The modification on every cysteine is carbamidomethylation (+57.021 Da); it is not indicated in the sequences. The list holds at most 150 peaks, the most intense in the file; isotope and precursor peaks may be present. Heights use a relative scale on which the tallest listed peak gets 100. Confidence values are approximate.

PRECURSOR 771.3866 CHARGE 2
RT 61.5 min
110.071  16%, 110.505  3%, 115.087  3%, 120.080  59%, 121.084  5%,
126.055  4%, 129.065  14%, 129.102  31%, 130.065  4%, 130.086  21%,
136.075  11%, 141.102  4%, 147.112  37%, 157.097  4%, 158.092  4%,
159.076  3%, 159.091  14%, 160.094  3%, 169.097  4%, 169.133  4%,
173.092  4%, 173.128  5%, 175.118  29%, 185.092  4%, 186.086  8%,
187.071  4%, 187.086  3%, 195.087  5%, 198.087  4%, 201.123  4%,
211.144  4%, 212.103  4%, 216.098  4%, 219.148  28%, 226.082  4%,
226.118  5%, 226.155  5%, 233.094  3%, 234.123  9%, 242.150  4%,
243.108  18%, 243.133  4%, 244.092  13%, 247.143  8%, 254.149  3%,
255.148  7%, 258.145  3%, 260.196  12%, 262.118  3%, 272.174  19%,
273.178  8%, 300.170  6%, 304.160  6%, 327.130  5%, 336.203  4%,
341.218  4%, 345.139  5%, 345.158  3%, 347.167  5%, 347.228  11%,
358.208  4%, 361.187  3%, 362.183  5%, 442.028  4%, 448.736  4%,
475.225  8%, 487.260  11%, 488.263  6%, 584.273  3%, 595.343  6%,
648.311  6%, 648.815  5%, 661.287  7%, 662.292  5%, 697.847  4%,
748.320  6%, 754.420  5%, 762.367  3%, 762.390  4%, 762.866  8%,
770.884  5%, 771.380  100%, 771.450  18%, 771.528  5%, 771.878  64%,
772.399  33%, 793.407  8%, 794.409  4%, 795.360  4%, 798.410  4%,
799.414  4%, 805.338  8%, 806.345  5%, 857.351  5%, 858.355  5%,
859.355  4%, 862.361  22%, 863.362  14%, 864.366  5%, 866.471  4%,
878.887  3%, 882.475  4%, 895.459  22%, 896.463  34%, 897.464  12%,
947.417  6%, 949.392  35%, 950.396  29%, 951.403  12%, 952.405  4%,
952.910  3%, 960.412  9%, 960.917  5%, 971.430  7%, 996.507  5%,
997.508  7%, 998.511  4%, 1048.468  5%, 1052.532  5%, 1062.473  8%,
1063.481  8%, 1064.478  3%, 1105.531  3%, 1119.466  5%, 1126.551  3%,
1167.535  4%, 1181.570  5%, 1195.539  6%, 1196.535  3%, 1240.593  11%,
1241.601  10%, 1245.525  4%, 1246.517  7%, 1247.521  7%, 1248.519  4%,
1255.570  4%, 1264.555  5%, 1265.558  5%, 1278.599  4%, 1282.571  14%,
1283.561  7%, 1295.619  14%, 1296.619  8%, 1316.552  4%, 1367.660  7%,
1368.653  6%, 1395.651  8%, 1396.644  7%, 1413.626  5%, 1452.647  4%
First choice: FVNEADRDTFSLK
Estimated confidence: 99%
Molecular formula: C68H104N18O23; Calculated monoisotopic mass: 1540.7522 Da; Mass error: +4.2 ppm; Bonds covered: 10 of 12; Neutral mass: 1540.759 Da
Labelled peaks:
y1 147.112
y2 260.196
y3 347.228
y5 595.343
y7 866.471
y9 1052.532
y10 1181.570
y11 1295.619
y11++ 648.311
y12++ 697.847
b2 247.143
b3 361.187
b8 947.417
b9 1048.468
b10 1195.539
b11 1282.571
b12 1395.651
y1-H2O 129.102
y1-NH3 130.086
y11-NH3 1278.599
b11-H2O 1264.555
a2 219.148
a10 1167.535
a12 1367.660
precursor-NH3++ 762.866
precursor++ 771.380
imm(F) 120.080
imm(F) iso1 121.084
y11++ iso1 648.815
precursor++ iso1 771.878
b10 iso1 1196.535
b11-H2O iso1 1265.558
y11 iso1 1296.619
a12 iso1 1368.653
b12 iso1 1396.644
Another precursor seems to contribute: GANFGGTDHGGFQISGGSGEQGDR (3+, m/z 770.01): b2 129.065, y1 175.118, b3 243.108, y3 347.167, y4 475.225, y6 661.287, y7 748.320, y8 805.338, b9 857.351, y9 862.361, y10 949.392, y11 1062.473, b13 1246.517

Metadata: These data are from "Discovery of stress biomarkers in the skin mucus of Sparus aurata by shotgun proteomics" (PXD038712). The sample originates from Sparus aurata. Sample details: material: skin mucus; treatment: hypoxia. The proteins underwent trypsin digestion. Acquired on Q Exactive.